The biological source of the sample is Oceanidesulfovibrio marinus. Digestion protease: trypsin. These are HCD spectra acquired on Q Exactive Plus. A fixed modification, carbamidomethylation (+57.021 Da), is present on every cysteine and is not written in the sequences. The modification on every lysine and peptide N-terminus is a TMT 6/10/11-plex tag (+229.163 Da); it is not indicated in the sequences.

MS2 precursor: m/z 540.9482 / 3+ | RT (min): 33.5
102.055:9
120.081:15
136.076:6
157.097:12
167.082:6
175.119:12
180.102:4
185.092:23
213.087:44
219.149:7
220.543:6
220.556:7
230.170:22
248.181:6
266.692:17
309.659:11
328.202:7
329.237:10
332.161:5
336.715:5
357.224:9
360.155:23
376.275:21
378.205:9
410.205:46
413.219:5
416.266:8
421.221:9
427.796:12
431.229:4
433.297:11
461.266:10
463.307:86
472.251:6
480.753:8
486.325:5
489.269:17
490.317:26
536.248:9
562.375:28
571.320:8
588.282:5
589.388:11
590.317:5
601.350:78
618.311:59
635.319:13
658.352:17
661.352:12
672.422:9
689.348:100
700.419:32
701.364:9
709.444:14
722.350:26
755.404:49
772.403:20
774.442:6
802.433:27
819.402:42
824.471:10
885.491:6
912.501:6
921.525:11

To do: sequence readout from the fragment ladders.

Precursor m/z 540.9482 at 3+ works out to 1619.823 Da neutral mass.

The y ladder begins at 19.018 (water plus a proton) and is read from the C-terminus:
y1 175.119: +156.101 = R
y3 421.221: +246.102 = a gap that could be M(+15.99) + V
y4 536.248: +115.027 = D
y5 635.319: +99.071 = V
y6 722.350: +87.031 = S
y7 819.402: +97.052 = P
Interval from the last y ion to the full peptide (MH+): 801.43 = a gap, left open

From the N-terminus, the b series, with one proton (1.007) as its origin:
b1 329.237: +328.230 = V with the terminal +229.16
b2 489.269: +160.032 = C(+57.02)
b3 618.311: +129.042 = E
b4 689.348: +71.037 = A
b5 802.433: +113.085 = L/I

Combined: VCEALPSVD[246.102]R. These steps give only the mass of each gap. Mass does not tell L from I, so L stands for either.

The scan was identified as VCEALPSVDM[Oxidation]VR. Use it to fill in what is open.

246.102: M[Oxidation]V, 246.104 by calculation
The whole peptide comes to 1619.821 Da, against 1619.823 measured.

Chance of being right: 99%
Fragment assignments: 102.055 [Imm-E], 175.119 [y1], 230.170 [intact tag], 329.237 [b1], 357.224 [y3-CH4SO], 378.205 [y7-CH4SO++], 410.205 [y7++], 421.221 [y3], 472.251 [y4-CH4SO], 489.269 [b2], 536.248 [y4], 571.320 [y5-CH4SO], 590.317 [a3], 618.311 [b3], 635.319 [y5], 658.352 [y6-CH4SO], 661.352 [a4], 689.348 [b4], 722.350 [y6], 755.404 [y7-CH4SO], 774.442 [a5], 802.433 [b5], 819.402 [y7]
Probably mixed in: EGDGIAIM[Oxidation]VGGK (3+), giving 376.275 [y1], 433.297 [y2], 490.317 [y3], 588.282 [b4], 589.388 [y4], 701.364 [b5], 772.403 [b6], 885.491 [b7]